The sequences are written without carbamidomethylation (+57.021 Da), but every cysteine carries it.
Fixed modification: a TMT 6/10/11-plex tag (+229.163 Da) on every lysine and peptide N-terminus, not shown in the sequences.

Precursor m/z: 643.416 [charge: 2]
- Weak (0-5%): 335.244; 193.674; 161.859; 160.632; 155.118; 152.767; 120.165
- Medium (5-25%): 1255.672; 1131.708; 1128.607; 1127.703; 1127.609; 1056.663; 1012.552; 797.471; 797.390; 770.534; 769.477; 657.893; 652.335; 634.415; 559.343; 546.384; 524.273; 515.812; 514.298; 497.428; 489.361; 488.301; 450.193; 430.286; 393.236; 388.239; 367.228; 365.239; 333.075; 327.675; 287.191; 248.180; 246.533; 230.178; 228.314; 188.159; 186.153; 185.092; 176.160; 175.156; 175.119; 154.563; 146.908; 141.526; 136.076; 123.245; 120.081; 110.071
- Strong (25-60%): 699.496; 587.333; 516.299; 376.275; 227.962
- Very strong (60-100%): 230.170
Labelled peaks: y1 +K (376.275); y2 +L (489.361); y4 +PL (699.496); y5 +A (770.534); b1 +G (287.191); b2 +T (388.239); b3 +Q (516.299); b4 +A (587.333); b6 +PL (797.471); a3 (488.301); a4 (559.343); a6 (769.477); parent-H2O^2+ (634.415); intact tag (230.170)
Matches:
#1 GTQAPLLK (0.99)
Calculated mass: 1284.8171 Da | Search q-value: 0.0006 | Protein's organism: Drosophila melanogaster | Stretches of unproven order: P5-L6

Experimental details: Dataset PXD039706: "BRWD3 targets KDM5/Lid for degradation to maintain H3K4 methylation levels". Species sampled: Drosophila melanogaster. Sample details: material: embryos; time: 18-24 h after egg laying; extract: anti-HA immunoprecipitation; mixed conditions: BRWD3-HA IP and Oregon-R control IP, 3 replicates each. The proteins were cleaved with trypsin. The instrument in this experiment was Orbitrap Fusion; ions were fragmented by HCD.